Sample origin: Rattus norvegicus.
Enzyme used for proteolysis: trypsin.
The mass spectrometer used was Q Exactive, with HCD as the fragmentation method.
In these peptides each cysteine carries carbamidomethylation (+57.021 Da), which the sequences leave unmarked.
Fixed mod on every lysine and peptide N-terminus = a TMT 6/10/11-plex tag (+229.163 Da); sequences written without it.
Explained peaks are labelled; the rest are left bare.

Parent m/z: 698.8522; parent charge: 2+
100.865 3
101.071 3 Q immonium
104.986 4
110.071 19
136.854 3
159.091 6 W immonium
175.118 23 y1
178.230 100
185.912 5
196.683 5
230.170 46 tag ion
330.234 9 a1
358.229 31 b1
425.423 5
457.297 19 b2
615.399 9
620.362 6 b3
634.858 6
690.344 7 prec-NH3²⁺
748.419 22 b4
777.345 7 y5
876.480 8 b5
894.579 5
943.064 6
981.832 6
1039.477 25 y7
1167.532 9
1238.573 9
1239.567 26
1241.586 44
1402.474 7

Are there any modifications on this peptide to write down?
Nope.

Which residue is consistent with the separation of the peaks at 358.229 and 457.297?
Difference 99.068, in line with valine (V) (residue mass 99.068).

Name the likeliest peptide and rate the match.
* QVYQQCWR, probability 0.99

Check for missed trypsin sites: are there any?
Missed cleavages: none.